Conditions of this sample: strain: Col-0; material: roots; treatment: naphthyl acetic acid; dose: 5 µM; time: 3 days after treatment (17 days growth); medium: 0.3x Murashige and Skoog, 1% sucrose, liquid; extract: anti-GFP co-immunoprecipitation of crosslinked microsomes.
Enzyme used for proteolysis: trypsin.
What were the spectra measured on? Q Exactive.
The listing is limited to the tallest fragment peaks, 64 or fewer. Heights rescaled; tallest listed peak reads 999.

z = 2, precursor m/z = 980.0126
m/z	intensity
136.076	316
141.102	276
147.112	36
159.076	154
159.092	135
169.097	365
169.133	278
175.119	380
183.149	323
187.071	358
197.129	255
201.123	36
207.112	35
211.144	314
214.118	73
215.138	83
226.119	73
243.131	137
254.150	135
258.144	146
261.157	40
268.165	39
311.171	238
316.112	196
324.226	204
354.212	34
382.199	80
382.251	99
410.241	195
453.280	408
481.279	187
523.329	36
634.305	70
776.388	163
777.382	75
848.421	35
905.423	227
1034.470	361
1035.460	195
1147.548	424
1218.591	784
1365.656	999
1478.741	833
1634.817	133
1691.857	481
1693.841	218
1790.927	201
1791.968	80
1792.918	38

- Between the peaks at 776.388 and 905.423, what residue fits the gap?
  Gap of 129.035 observed, consistent with residue mass 129.043 for glutamate (E).

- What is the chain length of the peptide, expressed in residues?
  A total of 18 residues.

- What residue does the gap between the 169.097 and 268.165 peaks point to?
  Spacing 99.068 -> valine (V), residue mass 99.068.

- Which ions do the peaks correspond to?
  175.119 is y1; 634.305 is y4; 776.388 is y6; 905.423 is y7; 1034.470 is y8; 1147.548 is y9; 1218.591 is y10; 1365.656 is y11; 1478.741 is y12; 1634.817 is y14; 1691.857 is y15; 1790.927 is y16; 169.097 is b2; 268.165 is b3; 481.279 is b6; 141.102 is a2; 453.280 is a6; 159.076 is AS internal; 169.133 is PV-CO internal; 197.129 is PV internal; 214.118 is VGG internal; 215.138 is LE-CO internal; 243.131 is LE internal; 254.150 is PVG internal; 311.171 is PVGG internal; 410.241 is PVGGV internal; 159.092 is immonium W

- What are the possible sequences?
  APVGGVLFALEEAASWWR
Posterior probability: 99%

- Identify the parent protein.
  Chloride channel protein CLC-c (CLC-C, Q96282), residues 268 to 285 (not unique: other genes encoding it, 3).

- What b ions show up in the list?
  b2, b3 and b6.